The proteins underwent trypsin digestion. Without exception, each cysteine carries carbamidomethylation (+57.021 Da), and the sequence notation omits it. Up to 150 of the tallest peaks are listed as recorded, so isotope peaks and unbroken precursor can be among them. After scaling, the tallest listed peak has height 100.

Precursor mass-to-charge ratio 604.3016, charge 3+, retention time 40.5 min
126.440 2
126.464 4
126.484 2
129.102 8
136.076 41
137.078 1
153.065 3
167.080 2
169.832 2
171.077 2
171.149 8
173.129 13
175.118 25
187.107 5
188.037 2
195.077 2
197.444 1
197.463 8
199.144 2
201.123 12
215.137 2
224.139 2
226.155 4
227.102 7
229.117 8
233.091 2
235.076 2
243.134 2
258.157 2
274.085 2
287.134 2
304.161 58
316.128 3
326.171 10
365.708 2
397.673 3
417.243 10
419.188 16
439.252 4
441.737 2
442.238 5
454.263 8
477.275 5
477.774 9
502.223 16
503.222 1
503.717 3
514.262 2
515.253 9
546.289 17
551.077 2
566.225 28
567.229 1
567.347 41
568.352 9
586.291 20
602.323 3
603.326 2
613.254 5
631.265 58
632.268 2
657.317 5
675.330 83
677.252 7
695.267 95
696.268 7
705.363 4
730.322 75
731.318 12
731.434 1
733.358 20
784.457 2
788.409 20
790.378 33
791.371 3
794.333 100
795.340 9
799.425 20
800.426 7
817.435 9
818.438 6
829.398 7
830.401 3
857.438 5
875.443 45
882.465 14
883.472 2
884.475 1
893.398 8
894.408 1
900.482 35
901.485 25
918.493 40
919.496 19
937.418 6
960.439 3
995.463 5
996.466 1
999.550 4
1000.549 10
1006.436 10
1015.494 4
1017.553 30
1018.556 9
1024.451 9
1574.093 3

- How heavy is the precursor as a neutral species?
  1809.883 Da = 3 × (m/z − 1.00728).

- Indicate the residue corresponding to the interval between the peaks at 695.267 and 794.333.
  A difference of 99.066 is observed; it matches valine (V), residue mass 99.068.

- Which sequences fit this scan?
  KPEVLYSTVVEM[Oxidation]DER - 99%

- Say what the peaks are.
  794.333 is y6; 695.267 is y5; 304.161 is y2; 631.265 is y5-64; 567.347 is b5; 136.076 is immonium Y; 918.493 is b8; 900.482 is b8-18; 1017.553 is b9; 566.225 is y4; 901.485 is b8-18 M+1; 175.118 is y1; 799.425 is b7-18; 919.496 is b8 M+1; 419.188 is y3; 502.223 is y4-64; 173.129 is TV-28 internal; 201.123 is TV internal; 326.171 is PEV internal; 1000.549 is b9-17; 1018.556 is b9 M+1; 568.352 is b5 M+1; 795.340 is y6 M+1; 817.435 is b7; 229.117 is EV internal; 893.398 is y7; 171.149 is VV-28 internal; 454.263 is b4; 800.426 is b7-18 M+1; 696.268 is y5 M+1; 829.398 is y7-64; 677.252 is y5-18; 227.102 is PE internal; 818.438 is b7 M+1; 439.252 is PEVL internal; 999.550 is b9-18; 226.155 is b2; 397.673 is y6^2+; 830.401 is y7-64 M+1; 632.268 is y5-64 M+1; 199.144 is VV internal; 365.708 is b6^2+; 287.134 is y2-17; 894.408 is y7 M+1; 137.078 is immonium Y M+1; 503.222 is y4-64 M+1; 567.229 is y4 M+1
Further peaks fit a co-eluting peptide: TRQEAFGM[Oxidation]SIEELER (3+), giving 258.157 is b2; 417.243 is y3; 515.253 is b4; 546.289 is y4; 586.291 is b5; 675.330 is y5; 733.358 is b6; 788.409 is y6; 790.378 is b7; 875.443 is y7; 937.418 is b8; 1024.451 is b9